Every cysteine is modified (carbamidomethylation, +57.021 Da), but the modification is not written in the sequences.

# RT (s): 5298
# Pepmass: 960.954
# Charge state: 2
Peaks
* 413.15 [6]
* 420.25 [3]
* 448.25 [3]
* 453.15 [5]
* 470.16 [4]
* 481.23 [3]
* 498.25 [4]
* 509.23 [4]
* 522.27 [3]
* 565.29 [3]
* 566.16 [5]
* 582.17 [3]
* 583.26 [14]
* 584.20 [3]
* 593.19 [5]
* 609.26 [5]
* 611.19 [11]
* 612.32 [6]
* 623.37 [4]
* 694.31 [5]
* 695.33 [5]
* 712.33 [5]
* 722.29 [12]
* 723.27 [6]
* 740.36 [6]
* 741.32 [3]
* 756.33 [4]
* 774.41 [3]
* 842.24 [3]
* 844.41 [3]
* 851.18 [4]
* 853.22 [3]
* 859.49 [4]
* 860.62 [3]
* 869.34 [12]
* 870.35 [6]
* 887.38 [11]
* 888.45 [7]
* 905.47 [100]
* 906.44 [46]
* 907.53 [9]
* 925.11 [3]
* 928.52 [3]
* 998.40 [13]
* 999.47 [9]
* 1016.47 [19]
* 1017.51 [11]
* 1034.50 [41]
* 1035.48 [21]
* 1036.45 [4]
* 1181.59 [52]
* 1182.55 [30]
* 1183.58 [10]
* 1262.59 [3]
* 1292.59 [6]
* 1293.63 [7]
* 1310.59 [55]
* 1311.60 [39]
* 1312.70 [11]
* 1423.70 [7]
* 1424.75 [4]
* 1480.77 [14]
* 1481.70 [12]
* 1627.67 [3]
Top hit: YGGYGIEFEPNATEVFK
Match probability: 99%
Could also be: -
Mods: none
Molecular formula: C90H125N19O28
Theoretical neutral mass: 1919.8941 Da
Share of listed intensity explained: 81%
Bonds covered: 10 of 16
Order not shown by the fragments: Y1-Y4, P10-N11, E14-V15, F16-K17
What each peak is: 522.27 y4, 623.37 y5, 694.31 y6, 905.47 y8, 453.15 y8²⁺, 1034.50 y9, 1181.59 y10, 1310.59 y11, 1423.70 y12, 1480.77 y13, 498.25 b5, 611.19 b6, 740.36 b7, 887.38 b8, 1016.47 b9, 1627.67 b15, 1292.59 y11-H2O, 1293.63 y11-NH3, 593.19 b6-H2O, 722.29 b7-H2O, 869.34 b8-H2O, 998.40 b9-H2O, 413.15 a4, 470.16 a5, 583.26 a6, 859.49 a8, 741.32 b7+i, 870.35 b8-H2O+i, 906.44 y8+i, 999.47 b9-H2O+i, 1035.48 y9+i, 1182.55 y10+i, 1311.60 y11+i, 1424.75 y12+i, 1481.70 y13+i

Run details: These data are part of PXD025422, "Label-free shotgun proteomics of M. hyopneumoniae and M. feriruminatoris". Species in the dataset: Mesomycoplasma hyopneumoniae 232 and Mycoplasma feriruminatoris. Conditions of this sample: strain: 232; material: cells; medium: Hayflick medium without glucose with 0.5% sodium pyruvate; time: 48 h growth. The peptides result from digestion with trypsin. Acquired on LTQ Orbitrap Velos with CID. MS2 resolution: low (0.5 m/z tolerance).